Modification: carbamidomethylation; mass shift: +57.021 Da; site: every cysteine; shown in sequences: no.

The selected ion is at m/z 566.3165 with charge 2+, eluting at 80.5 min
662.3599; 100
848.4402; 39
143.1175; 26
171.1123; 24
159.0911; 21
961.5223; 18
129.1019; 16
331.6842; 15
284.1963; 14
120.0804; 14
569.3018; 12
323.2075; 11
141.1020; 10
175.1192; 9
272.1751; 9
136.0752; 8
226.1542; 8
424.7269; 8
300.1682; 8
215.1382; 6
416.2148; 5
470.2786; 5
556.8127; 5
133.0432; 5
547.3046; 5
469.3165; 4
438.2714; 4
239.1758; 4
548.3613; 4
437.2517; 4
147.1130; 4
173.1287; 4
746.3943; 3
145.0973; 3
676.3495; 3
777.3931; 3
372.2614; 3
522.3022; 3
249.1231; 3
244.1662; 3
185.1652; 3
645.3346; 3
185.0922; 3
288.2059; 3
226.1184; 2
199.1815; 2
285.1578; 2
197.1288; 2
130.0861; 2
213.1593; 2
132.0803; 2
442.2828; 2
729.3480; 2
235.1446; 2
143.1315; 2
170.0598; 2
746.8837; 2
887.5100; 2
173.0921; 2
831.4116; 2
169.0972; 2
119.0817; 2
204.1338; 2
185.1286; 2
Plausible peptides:
1. AVIWPQYVR (prob. 99%)
Modifications: none | Monoisotopic mass: 1130.6237 Da | Mass error: -4.6 ppm | Matched intensity: 65% | Backbone bonds with an ion: 5 of 8 | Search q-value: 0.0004 | Residues the ladder does not order: A1-V2, P5-Q6, Y7-V8
Fragment assignments: 136.0752 = immonium Y, 143.1175 = a2, 159.0911 = immonium W, 171.1123 = b2, 175.1192 = y1, 185.1652 = VI-CO internal, 213.1593 = VI internal, 226.1184 = PQ internal, 272.1751 = IW-CO internal, 284.1963 = b3, 300.1682 = IW internal, 331.6842 = y5++, 416.2148 = y6-NH3++, 424.7269 = y6++, 437.2517 = y3, 442.2828 = a4, 470.2786 = b4, 645.3346 = y5-NH3, 662.3599 = y5, 831.4116 = y6-NH3, 848.4402 = y6, 961.5223 = y7

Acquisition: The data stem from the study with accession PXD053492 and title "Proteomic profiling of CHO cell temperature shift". Sample origin: Cricetulus griseus. Proteins were proteolysed with trypsin. Measured on Orbitrap Eclipse (HCD).